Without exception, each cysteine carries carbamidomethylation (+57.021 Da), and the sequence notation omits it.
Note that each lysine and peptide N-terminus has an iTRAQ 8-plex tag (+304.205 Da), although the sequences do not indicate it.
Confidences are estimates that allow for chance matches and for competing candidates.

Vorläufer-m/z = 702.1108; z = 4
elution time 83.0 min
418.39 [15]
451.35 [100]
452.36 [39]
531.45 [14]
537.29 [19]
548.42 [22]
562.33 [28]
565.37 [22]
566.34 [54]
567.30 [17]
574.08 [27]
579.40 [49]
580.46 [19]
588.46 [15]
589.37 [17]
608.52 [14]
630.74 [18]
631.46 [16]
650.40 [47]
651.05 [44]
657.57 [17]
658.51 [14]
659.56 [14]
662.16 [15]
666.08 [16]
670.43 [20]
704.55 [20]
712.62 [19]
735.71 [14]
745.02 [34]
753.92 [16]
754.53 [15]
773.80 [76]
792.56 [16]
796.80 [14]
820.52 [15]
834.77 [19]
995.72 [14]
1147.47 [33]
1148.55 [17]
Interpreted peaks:
451.35: y1
562.33: y2-NH3
579.40: y2
580.46: y2 13C
650.40: y8^2+
704.55: b9^2+
745.02: b10-H2O^2+
753.92: b10^2+
773.80: y10^2+
995.72: y14^2+
1147.47: b7
1148.55: b7 13C
Leading candidate: M(+15.99)SNYDTDLFVPYFEAIQK
Conf.: 90%
Runners-up: none
Elemental formula: C115[13C]14H193N27[15N]2O38S | Calculated mass: 2804.4192 Da | Bonds covered: 7 of 17 | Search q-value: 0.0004 | From protein: Alanine--tRNA ligase, cytoplasmic (Aars1, P50475) | Residues: 255-272 | Residues whose order the peaks leave open: M1-Y4, D5-D7, P11-I16

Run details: Species of origin: Rattus rattus. Experimental condition: material: INS-1E insulinoma cells; strain: INS-1E. The protein sample was treated with trypsin for digestion. How were the spectra acquired? On LTQ Orbitrap Velos, using CID. The fragment scans are low resolution (about ±0.5 m/z).